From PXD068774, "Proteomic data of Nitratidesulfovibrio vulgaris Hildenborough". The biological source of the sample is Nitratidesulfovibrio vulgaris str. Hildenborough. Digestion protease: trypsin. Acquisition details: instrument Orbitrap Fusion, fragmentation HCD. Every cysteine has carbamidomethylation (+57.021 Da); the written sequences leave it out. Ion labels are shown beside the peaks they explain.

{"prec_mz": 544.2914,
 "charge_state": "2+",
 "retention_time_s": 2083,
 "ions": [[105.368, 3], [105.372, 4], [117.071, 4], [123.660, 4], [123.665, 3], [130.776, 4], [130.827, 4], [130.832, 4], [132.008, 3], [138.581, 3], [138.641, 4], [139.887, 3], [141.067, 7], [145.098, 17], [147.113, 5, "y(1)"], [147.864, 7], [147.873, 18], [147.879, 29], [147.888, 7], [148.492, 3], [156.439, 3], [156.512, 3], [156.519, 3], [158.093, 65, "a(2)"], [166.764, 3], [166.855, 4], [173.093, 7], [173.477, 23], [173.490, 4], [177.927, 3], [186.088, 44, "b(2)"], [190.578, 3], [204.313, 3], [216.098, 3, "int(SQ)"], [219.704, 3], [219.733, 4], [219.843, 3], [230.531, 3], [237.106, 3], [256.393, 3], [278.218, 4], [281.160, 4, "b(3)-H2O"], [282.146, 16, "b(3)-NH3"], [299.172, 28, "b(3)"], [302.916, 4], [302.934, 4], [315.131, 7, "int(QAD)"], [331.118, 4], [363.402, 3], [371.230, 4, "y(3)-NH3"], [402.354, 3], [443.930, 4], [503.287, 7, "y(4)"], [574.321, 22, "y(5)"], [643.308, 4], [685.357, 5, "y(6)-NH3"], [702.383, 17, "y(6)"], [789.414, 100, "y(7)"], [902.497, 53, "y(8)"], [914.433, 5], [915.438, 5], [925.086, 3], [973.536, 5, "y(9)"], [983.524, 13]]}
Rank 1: NALSQADQLK
Estimated confidence: high
Calculated monoisotopic mass: 1086.5669 Da
Error: +1.2 ppm
Explained intensity: 59%
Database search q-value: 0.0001
Precursor neutral mass: 1086.568 Da